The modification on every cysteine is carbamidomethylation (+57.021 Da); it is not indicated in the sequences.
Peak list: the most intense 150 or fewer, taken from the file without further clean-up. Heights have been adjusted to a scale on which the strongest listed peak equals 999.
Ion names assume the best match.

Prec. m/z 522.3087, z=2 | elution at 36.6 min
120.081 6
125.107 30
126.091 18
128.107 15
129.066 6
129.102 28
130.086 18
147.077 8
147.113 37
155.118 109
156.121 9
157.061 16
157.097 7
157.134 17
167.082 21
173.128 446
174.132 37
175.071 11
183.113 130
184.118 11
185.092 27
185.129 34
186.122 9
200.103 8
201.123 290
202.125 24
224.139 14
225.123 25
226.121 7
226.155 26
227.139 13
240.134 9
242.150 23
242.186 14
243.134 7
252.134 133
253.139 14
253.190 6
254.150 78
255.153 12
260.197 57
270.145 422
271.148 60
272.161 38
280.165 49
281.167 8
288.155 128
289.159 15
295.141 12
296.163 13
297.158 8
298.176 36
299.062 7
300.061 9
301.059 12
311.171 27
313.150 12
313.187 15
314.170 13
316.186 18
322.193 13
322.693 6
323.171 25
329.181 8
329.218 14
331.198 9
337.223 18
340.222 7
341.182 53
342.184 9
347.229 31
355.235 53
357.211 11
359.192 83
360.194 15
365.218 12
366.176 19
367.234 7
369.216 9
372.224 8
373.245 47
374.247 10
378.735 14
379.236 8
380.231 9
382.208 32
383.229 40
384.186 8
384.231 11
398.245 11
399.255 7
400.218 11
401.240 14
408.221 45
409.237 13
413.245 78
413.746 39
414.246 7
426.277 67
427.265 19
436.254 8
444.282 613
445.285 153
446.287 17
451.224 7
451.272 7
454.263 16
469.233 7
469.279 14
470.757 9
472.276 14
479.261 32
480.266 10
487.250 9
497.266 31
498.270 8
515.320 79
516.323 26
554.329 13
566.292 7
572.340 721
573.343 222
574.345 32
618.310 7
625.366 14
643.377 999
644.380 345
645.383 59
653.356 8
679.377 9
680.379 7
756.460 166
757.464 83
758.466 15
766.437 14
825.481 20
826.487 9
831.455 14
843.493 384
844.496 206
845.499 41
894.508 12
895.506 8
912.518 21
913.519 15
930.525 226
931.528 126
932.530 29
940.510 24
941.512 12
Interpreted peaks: y1 at 147.113 | y2 at 260.197 | y3 at 347.229 | y4 at 444.282 | y5 at 515.320 | y6 at 572.340 | y7 at 643.377 | y7^2 at 322.193 | y8 at 756.460 | y8^2 at 378.735 | y9 at 843.493 | y10 at 930.525 | b2 at 201.123 | b3 at 288.155 | b4 at 401.240 | b5 at 472.276 | y1-H2O at 129.102 | y1-NH3 at 130.086 | y2-H2O at 242.186 | y3-H2O at 329.218 | y6-H2O at 554.329 | y7-H2O at 625.366 | y7-H2O^2 at 313.187 | y9-H2O at 825.481 | y9-H2O^2 at 413.245 | y10-H2O at 912.518 | b2-H2O at 183.113 | b3-H2O at 270.145 | b4-H2O at 383.229 | b5-H2O at 454.263 | b8-H2O at 679.377 | a2 at 173.128 | a4 at 373.245 | internal AG at 129.066 | internal SS-CO at 147.077 | internal SS-H2O at 157.061 | internal PS-CO at 157.097 | internal LA-CO at 157.134 | internal PS-H2O at 167.082 | internal SS at 175.071 | internal PS at 185.092 | internal LA at 185.129 | internal AGA at 200.103 | internal LAG at 242.150 | internal SLA-H2O at 254.150 | internal SLA at 272.161 | internal PSL-H2O at 280.165 | internal PSL at 298.176 | internal GAPS at 313.150 | internal SLAG at 329.181 | internal SSLA at 359.192 | internal APSL at 369.216 | a2 M+1 at 174.132 | b2-H2O M+1 at 184.118 | b2 M+1 at 202.125 | internal SLA-H2O M+1 at 255.153 | b3-H2O M+1 at 271.148 | internal PSL-H2O M+1 at 281.167 | b3 M+1 at 289.159 | y7^2 M+1 at 322.693 | internal SSLA M+1 at 360.194 | a4 M+1 at 374.247 | y8^2 M+1 at 379.236 | b4-H2O M+1 at 384.231 | y9-H2O^2 M+1 at 413.746 | y9-H2O^2 M+2 at 414.246 | y4 M+1 at 445.285 | y4 M+2 at 446.287 | y5 M+1 at 516.323 | y6 M+1 at 573.343 | y6 M+2 at 574.345 | y7 M+1 at 644.380 | y7 M+2 at 645.383 | b8-H2O M+1 at 680.379 | y8 M+1 at 757.464 | y8 M+2 at 758.466 | y9-H2O M+1 at 826.487 | y9 M+1 at 844.496 | y9 M+2 at 845.499 | y10-H2O M+1 at 913.519 | y10 M+1 at 931.528 | y10 M+2 at 932.530
Assignment: LSSLAGAPSLK
Est. probability: 0.99
Modified residues: none
Protein: Centrosomal protein 43 (CEP43, O95684)
Precursor neutral mass: 1042.603 Da
Residues whose order the peaks leave open: none

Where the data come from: The sample was sourced from Homo sapiens. The fragments were produced by HCD.